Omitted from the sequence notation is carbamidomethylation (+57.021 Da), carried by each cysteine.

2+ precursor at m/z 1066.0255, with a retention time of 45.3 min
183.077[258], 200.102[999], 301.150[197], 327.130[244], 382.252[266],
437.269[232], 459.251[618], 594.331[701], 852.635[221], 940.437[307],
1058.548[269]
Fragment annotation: 382.252 (y3), 594.331 (y5), 200.102 (b2), 301.150 (b3), 183.077 (b2-NH3), 327.130 (internal PDN)
Likeliest peptide: AQTSLESQFTDR(+10.01)YPDNLK(+8.01)
Estimated confidence: about even
Competing matches: none found
Observed mass: 2130.036 Da

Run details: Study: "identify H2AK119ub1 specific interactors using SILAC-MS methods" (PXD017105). Organism: Homo sapiens. Conditions of this sample: strain: HEK293T; material: nuclear extract pull-down; extract: mononucleosome pull-down, in-gel digest; bait: H2AK119ub1 mononucleosome and unmodified H2A mononucleosome mixed. Enzyme used for proteolysis: trypsin. The fragmentation method was HCD, and the measurements were made on Q Exactive.